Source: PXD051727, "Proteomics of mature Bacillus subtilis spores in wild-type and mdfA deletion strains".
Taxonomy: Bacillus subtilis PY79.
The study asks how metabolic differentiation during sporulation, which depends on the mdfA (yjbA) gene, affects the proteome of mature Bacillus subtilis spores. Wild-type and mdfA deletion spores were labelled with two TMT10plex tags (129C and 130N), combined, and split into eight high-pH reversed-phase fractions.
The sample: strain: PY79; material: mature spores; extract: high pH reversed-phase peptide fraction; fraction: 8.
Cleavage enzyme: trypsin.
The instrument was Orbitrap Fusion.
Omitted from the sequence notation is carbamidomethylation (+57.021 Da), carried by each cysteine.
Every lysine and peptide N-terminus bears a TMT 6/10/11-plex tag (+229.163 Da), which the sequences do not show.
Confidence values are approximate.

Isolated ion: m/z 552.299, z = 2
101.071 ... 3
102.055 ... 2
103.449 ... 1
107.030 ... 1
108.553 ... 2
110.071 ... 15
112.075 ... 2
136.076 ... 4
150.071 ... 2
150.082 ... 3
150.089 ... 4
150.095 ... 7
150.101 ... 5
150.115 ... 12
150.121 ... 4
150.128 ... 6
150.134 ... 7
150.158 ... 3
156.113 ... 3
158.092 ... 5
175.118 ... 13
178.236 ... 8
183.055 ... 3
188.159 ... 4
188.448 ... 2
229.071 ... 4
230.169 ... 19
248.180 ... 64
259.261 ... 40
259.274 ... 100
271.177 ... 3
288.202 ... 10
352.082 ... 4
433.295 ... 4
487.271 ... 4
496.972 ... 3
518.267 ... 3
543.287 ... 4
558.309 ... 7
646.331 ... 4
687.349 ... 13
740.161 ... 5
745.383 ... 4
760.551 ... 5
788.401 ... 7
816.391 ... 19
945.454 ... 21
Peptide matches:
1. EQAEELR (prob. 99%)
PTMs: only the fixed ones
Calculated monoisotopic mass: 1102.5821 Da
Share of listed intensity explained: 24%
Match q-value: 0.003
Protein match: Elongation factor G (fusA, P80868)
Location: 205-211
Taxon: Bacillus subtilis
Neutral mass: 1102.583 Da
Ion assignments:
230.169 tag ion
816.391 b5
687.349 b4
175.118 y1
288.202 y2
788.401 a5
558.309 b3
158.092 y1-NH3
745.383 y6
487.271 b2
543.287 p-H2O++
101.071 immonium Q
271.177 y2-NH3
102.055 immonium E